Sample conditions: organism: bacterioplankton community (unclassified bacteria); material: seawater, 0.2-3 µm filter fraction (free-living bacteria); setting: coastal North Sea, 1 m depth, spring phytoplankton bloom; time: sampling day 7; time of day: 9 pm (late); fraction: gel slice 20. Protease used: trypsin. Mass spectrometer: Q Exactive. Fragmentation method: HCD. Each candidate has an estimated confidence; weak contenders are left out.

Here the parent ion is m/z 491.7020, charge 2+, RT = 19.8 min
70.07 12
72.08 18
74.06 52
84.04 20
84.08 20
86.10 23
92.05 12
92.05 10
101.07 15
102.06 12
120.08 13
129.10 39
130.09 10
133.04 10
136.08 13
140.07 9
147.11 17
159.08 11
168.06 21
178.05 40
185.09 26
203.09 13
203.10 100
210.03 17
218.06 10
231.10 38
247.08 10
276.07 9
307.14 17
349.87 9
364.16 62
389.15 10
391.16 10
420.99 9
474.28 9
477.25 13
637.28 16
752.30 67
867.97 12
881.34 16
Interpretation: TEDC[Carbamidomethyl]IGC[Carbamidomethyl]K, probability 99%
Modified residues: carbamidomethylation on C4 and carbamidomethylation on C7 | Mass error: -0.1 ppm | Share of listed intensity explained: 66% | Cleavages seen: 7 of 7 | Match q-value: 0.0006
Interpreted peaks:
y1: 147.11
y2: 307.14
y3: 364.16
y4: 477.25
y5: 637.28
y6: 752.30
y7: 881.34
b2: 231.10
y1-H2O: 129.10
y1-NH3: 130.09
a1: 74.06
a2: 203.10
int. GC[Carbamidomethyl]: 218.06
int. DC[Carbamidomethyl]: 276.07
int. DC[Carbamidomethyl]I: 389.15
imm E-H2O: 84.04
imm K-NH3: 84.08
imm L/I: 86.10
imm E: 102.06
imm C(cam): 133.04